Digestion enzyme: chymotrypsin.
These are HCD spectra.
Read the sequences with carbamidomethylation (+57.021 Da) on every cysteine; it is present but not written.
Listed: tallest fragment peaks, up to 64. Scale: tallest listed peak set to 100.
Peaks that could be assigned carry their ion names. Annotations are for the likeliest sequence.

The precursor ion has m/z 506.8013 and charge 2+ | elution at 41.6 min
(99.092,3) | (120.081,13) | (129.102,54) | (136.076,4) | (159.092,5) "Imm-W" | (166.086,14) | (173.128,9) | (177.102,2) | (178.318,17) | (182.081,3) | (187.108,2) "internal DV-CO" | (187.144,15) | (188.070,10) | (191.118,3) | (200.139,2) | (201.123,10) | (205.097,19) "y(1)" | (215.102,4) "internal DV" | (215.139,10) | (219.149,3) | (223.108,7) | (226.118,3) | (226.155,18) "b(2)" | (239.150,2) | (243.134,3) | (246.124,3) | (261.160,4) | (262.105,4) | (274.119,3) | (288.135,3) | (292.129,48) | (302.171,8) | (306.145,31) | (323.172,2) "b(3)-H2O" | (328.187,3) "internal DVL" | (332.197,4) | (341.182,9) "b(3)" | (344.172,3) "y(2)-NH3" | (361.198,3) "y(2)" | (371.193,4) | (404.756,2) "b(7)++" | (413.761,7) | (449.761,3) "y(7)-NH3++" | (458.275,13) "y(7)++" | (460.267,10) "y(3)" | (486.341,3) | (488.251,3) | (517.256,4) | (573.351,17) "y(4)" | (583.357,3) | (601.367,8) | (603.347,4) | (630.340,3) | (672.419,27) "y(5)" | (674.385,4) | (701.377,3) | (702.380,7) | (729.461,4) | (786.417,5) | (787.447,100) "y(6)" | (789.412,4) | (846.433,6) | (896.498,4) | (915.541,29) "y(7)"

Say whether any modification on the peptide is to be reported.
Nope.

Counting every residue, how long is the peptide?
8 residues long.

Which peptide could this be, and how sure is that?
PKDVLVRW
Reliability: 0.99
Alternative assignments: -